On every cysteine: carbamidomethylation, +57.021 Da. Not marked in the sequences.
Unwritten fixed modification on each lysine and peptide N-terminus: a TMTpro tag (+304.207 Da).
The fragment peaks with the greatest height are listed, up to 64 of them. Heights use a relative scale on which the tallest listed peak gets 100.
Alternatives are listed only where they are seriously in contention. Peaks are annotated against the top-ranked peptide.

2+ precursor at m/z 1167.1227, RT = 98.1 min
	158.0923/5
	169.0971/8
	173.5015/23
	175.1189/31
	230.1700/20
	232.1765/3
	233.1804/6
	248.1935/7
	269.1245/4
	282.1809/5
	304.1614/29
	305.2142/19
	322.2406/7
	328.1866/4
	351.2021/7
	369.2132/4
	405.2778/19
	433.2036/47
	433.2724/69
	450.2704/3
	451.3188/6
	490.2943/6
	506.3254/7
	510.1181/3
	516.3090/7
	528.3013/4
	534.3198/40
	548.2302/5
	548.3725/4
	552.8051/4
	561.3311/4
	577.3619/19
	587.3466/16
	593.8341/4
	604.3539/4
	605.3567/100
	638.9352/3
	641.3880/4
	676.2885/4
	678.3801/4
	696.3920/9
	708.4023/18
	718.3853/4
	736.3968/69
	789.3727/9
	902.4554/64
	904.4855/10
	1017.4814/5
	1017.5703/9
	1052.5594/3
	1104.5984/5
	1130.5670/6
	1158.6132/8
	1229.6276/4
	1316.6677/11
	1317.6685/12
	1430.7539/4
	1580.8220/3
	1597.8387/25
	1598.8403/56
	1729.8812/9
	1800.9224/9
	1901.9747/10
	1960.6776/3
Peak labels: {"175.1189": "y1", "304.1614": "y2", "433.2036": "y3", "548.2302": "y4", "676.2885": "y5", "789.3727": "y6", "902.4554": "y7", "1017.4814": "y8", "1130.5670": "y9", "1229.6276": "y10", "1316.6677": "y11", "1597.8387": "y14", "433.2724": "b1", "534.3198": "b2", "605.3567": "b3", "736.3968": "b4", "904.4855": "b6", "1017.5703": "b7", "1104.5984": "b8", "158.0923": "y1-17", "1580.8220": "y14-17", "516.3090": "b2-18", "587.3466": "b3-18", "718.3853": "b4-18", "405.2778": "a1", "506.3254": "a2", "577.3619": "a3", "708.4023": "a4", "1158.6132": "parent-17^2", "169.0971": "internal PA", "282.1809": "internal PAI", "328.1866": "internal VLD", "369.2132": "internal PAIS", "305.2142": "tag ion", "1317.6685": "y11 13C"}
Matches:
1. QTAMPAISVLDLLQDEER	99%
Elemental formula: C94[13C]7H170N24[15N]2O34S | Intensity explained: 75% | Backbone bonds with an ion: 16 of 17 | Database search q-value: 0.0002 | From protein: Afadin (rCG_29130, A6KS85) | Species: Rattus norvegicus | Precursor neutral mass: 2332.231 Da

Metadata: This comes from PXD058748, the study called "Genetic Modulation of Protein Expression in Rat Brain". The sample under study is from Rattus norvegicus. The sample: material: whole brain. Proteins were subjected to digestion with trypsin. Mass spectrometer: Orbitrap Fusion. Fragmentation method: HCD.